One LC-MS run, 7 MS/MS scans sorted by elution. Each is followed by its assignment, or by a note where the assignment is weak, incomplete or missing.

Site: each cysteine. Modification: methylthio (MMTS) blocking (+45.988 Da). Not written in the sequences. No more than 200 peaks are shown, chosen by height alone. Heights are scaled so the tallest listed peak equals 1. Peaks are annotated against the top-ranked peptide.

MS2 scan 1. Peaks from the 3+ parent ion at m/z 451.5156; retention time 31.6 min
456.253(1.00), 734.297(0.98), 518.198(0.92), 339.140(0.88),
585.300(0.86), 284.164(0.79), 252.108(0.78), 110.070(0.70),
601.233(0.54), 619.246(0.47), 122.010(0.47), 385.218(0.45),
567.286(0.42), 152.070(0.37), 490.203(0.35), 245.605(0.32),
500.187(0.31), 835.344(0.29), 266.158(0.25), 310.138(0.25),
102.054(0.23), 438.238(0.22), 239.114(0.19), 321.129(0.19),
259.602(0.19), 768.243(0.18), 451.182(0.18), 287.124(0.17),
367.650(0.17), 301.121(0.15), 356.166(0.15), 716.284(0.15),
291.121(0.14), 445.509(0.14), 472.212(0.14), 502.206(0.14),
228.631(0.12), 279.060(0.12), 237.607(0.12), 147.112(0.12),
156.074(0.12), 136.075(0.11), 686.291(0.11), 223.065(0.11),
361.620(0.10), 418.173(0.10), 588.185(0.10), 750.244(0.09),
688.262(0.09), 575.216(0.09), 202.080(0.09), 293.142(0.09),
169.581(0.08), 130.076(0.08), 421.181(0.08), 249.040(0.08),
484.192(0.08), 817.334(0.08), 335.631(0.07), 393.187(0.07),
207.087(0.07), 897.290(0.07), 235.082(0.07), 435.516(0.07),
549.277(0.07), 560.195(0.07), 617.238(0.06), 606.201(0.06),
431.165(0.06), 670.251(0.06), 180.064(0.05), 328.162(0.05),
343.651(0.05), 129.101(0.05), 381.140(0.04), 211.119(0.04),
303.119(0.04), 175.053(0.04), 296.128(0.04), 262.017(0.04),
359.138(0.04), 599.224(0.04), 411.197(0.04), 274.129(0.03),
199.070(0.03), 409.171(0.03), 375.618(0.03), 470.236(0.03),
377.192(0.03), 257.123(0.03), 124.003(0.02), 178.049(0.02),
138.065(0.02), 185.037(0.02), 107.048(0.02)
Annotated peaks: no assignments
Top hit: no reliable match

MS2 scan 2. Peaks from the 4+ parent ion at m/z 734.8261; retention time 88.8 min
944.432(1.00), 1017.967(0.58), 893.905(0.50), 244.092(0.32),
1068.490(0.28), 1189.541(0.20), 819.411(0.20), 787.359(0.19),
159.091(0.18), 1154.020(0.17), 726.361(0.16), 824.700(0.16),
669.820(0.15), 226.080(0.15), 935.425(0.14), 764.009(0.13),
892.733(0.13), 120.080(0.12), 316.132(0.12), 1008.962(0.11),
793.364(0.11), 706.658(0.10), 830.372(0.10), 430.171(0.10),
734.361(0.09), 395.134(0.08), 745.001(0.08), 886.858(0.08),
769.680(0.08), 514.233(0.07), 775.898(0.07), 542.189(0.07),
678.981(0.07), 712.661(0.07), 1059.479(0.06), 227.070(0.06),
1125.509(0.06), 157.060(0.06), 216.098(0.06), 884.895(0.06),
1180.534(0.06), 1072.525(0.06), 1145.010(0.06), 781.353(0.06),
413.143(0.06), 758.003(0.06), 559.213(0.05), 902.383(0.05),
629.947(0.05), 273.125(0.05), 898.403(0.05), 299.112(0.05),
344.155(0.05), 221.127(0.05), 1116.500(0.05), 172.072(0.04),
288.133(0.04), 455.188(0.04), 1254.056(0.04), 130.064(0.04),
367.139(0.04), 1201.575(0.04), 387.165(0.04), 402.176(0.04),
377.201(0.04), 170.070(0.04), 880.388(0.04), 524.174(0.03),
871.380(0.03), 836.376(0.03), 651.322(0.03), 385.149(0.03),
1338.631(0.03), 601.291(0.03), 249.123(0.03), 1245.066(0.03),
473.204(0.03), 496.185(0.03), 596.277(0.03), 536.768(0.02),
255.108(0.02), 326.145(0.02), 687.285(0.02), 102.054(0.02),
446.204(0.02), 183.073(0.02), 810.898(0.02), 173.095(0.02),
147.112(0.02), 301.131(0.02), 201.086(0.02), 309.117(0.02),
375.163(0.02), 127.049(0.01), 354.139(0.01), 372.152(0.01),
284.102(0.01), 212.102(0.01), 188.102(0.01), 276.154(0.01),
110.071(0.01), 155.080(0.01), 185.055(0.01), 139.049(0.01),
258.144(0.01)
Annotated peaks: 102.05 a1, 110.07 imm(H), 120.08 imm(F), 147.11 y1, 159.09 imm(W), 172.07 int(GN), 201.09 int(EA), 216.10 a2, 226.08 b2-18, 227.07 b2-17, 244.09 b2, 249.12 y4-17^2, 258.14 y2-18, 276.15 y2, 288.13 int(WE-28), 301.13 int(NW), 316.13 int(WE), 344.16 int(AGNT), 372.15 int(EAGN), 377.20 y3, 387.17 int(WEA), 402.18 a3, 413.14 b3-17, 430.17 b3, 536.77 y9^2, 542.19 b4-17, 559.21 b4, 596.28 y15^3, 601.29 y10^2, 629.95 y16^3, 651.32 y5, 669.82 y11^2, 678.98 y17^3, 712.66 y18^3, 726.36 y12^2, 769.68 y20^3, 775.90 y13^2, 793.36 y21^3, 810.90 y14-17^2, 819.41 y14^2, 836.38 y22^3, 884.90 y15-18^2, 893.91 y15^2, 898.40 y23^3, 935.43 y16-18^2, 944.43 y16^2, 1008.96 y17-18^2, 1017.97 y17^2, 1059.48 y18-18^2, 1068.49 y18^2, 1072.53 y9, 1116.50 y19-18^2, 1125.51 y19^2, 1145.01 y20-18^2, 1154.02 y20^2, 1180.53 y21-18^2, 1189.54 y21^2, 1201.58 y10, 1245.07 y22-18^2, 1254.06 y22^2, 1338.63 y11
Top hit: [Acetyl]-SNWEAGNTFTCSVLHEGLHNHHTEK
Assignment confidence: 0.80

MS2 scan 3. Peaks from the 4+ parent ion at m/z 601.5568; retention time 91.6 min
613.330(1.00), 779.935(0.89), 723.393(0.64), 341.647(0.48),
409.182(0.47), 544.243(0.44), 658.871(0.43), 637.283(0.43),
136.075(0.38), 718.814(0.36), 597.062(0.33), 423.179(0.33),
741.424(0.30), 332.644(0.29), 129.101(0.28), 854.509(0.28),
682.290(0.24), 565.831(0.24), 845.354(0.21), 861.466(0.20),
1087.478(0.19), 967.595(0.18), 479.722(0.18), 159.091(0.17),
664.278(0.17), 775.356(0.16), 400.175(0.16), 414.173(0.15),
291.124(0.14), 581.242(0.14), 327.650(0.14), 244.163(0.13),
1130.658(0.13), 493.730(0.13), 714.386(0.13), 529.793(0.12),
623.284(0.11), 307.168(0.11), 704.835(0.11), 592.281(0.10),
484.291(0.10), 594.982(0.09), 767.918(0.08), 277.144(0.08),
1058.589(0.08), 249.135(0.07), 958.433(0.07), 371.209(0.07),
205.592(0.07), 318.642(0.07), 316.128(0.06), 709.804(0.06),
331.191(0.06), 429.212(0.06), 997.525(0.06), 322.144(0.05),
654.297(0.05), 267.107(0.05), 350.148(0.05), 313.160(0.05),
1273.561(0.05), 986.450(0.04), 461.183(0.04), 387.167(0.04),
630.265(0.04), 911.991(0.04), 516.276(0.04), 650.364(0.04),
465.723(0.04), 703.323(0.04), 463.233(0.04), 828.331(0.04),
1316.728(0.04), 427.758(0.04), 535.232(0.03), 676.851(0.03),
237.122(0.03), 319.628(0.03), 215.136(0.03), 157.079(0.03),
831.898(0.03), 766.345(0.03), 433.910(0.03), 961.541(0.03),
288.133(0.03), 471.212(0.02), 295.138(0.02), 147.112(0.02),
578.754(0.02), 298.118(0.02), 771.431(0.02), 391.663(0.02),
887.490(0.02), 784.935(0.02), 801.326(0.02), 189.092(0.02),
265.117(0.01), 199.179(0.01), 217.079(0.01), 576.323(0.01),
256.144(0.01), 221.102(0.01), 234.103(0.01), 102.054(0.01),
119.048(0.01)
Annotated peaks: no assignments
Top hit: no reliable match

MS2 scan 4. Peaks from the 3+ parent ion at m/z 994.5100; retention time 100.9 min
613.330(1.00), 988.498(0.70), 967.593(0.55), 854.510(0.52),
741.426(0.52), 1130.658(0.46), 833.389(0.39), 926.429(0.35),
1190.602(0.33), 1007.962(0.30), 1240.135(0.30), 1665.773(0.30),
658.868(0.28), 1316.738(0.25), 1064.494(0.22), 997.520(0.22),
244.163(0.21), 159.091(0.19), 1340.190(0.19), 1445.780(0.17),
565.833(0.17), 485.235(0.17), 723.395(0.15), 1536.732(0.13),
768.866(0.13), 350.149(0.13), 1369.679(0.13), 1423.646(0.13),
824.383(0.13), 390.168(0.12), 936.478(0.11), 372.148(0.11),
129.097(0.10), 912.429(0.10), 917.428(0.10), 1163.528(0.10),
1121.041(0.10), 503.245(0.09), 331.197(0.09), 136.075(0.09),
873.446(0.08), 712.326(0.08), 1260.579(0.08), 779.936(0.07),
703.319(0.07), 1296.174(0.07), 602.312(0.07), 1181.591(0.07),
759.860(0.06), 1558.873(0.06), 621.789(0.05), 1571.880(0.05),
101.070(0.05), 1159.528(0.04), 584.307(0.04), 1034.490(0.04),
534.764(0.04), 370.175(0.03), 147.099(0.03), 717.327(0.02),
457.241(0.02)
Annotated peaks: no assignments
Top hit: no reliable match

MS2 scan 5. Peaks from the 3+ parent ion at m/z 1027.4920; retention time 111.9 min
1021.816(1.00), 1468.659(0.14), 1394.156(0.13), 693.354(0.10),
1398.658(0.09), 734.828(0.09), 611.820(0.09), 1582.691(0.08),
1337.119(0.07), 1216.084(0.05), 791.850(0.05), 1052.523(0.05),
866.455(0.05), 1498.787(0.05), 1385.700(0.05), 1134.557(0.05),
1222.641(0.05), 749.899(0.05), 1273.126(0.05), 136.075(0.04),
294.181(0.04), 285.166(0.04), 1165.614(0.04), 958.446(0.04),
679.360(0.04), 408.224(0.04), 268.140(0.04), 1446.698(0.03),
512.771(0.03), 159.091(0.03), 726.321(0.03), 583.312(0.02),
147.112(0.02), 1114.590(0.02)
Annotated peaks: 136.08 imm(Y), 147.11 y1, 159.09 imm(W), 268.14 b2-17, 285.17 b2, 294.18 y2, 583.31 b10^2, 611.82 b11^2, 866.46 b8, 958.45 y17^2, 1021.82 parent-17^3, 1052.52 b9, 1165.61 b10, 1222.64 b11, 1394.16 b25^2, 1398.66 y25^2
Top hit: QRPGQGLEWIGRIAP[Oxidation]GSGSTYYNEMFK, carrying a sodium ion in place of a proton (+21.982 Da) at an undetermined site
Assignment confidence: 0.25
Close rivals: QRPGQGLEWIGRIAPGSGSTYYNEM[Oxidation]FK, carrying a sodium ion in place of a proton (+21.982 Da) at an undetermined site, probability 0.15

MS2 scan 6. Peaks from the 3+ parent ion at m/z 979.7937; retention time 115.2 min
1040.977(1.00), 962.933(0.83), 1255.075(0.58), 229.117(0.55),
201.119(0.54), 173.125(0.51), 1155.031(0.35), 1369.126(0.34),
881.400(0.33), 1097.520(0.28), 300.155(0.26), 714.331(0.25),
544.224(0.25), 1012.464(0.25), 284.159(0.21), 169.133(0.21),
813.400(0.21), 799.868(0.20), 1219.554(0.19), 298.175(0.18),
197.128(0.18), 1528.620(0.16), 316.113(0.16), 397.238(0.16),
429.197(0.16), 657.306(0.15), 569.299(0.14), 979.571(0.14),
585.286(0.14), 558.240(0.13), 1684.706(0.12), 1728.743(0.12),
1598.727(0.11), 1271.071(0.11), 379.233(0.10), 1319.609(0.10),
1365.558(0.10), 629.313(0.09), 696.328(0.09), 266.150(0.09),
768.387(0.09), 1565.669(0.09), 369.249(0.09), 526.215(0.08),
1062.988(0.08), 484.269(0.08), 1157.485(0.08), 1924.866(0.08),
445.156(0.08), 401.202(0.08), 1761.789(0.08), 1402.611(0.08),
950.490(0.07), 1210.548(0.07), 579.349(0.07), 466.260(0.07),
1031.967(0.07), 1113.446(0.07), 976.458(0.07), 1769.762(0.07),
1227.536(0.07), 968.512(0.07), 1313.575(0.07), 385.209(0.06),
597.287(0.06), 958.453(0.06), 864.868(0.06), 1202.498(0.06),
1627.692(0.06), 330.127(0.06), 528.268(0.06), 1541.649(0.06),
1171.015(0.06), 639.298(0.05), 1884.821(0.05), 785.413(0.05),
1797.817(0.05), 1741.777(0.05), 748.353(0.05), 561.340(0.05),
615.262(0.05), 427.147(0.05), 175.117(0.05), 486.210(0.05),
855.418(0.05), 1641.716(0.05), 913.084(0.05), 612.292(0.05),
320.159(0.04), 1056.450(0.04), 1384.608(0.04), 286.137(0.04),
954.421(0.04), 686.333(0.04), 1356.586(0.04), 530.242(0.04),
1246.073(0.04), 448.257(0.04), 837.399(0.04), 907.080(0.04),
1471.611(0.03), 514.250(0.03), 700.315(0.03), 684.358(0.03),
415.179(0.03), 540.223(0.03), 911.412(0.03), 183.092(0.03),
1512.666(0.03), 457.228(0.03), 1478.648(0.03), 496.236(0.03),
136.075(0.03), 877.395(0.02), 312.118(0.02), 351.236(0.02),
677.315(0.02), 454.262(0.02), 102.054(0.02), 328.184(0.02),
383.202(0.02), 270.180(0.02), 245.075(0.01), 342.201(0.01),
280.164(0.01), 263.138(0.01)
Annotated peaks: no assignments
Top hit: no reliable match

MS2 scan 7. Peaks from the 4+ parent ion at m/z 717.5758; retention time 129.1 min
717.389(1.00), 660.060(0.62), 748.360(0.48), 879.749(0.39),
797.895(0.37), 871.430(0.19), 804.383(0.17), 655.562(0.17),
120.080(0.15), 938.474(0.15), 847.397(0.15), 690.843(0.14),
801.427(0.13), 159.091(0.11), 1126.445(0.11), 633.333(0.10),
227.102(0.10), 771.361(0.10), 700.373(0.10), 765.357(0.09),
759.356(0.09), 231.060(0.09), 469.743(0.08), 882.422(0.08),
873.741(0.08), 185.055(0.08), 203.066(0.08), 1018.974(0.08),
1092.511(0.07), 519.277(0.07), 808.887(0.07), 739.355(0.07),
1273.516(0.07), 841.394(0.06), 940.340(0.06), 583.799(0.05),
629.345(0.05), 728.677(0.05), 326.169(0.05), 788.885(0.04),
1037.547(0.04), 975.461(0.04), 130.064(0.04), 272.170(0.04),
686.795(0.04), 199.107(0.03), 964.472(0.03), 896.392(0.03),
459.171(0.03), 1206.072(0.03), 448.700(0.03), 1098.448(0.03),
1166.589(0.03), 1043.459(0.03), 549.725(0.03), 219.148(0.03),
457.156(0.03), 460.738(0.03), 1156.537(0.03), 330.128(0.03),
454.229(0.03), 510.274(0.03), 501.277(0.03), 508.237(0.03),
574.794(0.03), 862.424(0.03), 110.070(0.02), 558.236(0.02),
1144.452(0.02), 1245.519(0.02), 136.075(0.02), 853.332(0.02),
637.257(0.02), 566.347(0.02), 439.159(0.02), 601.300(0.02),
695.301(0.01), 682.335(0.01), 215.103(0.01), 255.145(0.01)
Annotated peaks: no assignments
Top hit: no reliable match

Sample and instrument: The peptides come from proteins digested with trypsin. Instrument = LTQ Orbitrap Elite.